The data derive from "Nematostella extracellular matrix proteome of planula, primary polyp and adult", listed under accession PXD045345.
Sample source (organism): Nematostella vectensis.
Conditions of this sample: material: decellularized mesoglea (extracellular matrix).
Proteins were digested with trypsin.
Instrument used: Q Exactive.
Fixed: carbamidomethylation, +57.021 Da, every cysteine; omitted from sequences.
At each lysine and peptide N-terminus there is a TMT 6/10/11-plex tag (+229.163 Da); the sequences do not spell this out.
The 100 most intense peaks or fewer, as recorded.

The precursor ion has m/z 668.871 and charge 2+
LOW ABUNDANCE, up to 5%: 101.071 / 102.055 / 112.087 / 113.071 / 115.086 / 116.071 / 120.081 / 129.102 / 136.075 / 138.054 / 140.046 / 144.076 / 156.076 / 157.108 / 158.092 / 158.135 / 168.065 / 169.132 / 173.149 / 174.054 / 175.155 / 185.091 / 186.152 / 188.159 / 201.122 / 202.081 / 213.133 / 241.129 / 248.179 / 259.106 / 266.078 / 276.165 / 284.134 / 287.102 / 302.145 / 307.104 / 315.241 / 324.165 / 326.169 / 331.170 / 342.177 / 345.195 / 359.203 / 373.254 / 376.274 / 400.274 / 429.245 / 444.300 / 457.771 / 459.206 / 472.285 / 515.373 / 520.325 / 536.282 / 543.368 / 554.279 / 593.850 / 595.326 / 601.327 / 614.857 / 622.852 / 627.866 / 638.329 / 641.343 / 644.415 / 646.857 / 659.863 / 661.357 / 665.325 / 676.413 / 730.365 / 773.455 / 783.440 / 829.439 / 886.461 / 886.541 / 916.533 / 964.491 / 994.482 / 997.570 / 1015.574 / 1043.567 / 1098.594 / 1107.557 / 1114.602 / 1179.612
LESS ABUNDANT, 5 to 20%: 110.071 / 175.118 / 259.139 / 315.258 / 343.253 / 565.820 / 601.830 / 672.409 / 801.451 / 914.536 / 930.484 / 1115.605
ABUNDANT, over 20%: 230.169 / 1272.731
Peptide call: ITVEELM(+15.99)TR (0.99)
Chemical formula: C54[13C]4H102N13[15N]O19S
Monoisotopic mass: 1335.7271 Da
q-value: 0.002
From protein: Sodium/potassium-transporting ATPase subunit alpha (NEMVEDRAFT_v1g186331, A7S6M1)
Protein positions: 74-82
Protein's organism: Nematostella vectensis
Neutral mass: 1335.727 Da
Fragment annotation:
102.055 imm. E
112.087 imm. R-NH3
157.108 y1-H2O
158.092 y1-NH3
175.118 y1
230.169 whole tag
259.139 y2-NH3
276.165 y2
315.258 a1
324.165 y5-H2O++
343.253 b1
359.203 y3-CH4SO
444.300 b2
459.206 int. TVEE
472.285 y4-CH4SO
515.373 a3
536.282 y4
543.368 b3
601.327 y5-CH4SO
644.415 a4
659.863 prec-H2O++
665.325 y5
672.409 b4
730.365 y6-CH4SO
773.455 a5
783.440 b5-H2O
801.451 b5
829.439 y7-CH4SO
886.541 a6
914.536 b6
930.484 y8-CH4SO
994.482 y8
997.570 b7-CH4SO
1043.567 b7-H2O